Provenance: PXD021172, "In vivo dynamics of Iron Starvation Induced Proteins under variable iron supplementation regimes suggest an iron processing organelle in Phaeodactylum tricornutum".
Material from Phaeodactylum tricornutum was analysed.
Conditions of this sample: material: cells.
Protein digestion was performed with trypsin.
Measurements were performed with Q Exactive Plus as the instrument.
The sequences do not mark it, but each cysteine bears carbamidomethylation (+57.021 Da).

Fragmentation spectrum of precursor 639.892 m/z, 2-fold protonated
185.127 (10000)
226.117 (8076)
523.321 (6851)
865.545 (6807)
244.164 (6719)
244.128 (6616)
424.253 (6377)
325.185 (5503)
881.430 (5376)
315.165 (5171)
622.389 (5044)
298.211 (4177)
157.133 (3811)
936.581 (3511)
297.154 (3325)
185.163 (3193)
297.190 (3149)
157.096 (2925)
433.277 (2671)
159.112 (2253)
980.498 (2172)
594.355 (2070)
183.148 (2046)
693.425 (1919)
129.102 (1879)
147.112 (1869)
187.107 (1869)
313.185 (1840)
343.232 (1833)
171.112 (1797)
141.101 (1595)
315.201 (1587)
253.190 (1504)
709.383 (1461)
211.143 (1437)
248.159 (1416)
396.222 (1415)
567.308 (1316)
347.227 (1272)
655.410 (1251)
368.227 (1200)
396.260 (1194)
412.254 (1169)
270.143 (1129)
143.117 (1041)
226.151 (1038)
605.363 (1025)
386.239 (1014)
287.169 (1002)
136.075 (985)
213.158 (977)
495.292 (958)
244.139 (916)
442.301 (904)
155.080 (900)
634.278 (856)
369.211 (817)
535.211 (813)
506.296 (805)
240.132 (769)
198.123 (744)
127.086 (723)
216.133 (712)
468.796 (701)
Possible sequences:
  VGSVAPINVVVPK (0.99)
Mods: none | Calculated mass: 1277.7707 Da | Bond coverage: 9 of 12 | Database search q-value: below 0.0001 | From protein: Large ribosomal subunit protein uL10-like insertion domain-containing protein (PTTT1_LOCUS16988, A0A8J9X1H6) | Species: Phaeodactylum tricornutum | Precursor neutral mass: 1277.769 Da | Stretches of unproven order: V1-G2, P6-I7, N8-V9
Matched peaks: 129.102 a2, 147.112 y1, 157.096 b2, 216.133 a3, 226.117 b3-H2O, 244.128 b3, 244.164 y2, 313.185 internal NVV, 315.165 internal GSVA, 325.185 b4-H2O, 343.232 y3, 396.222 b5-H2O, 412.254 internal NVVV, 424.253 internal PINV, 433.277 y8^2, 442.301 y4, 468.796 y9^2, 523.321 internal PINVV, 622.389 internal PINVVV, 655.410 y6, 865.545 y8, 936.581 y9
Likely co-fragmented peptide: IALVGDAAGYVTK (2+, m/z 639.36): 185.127 b2, 248.159 y2, 298.211 b3, 347.227 y3, 567.308 y5, 709.383 y7, 881.430 y9, 980.498 y10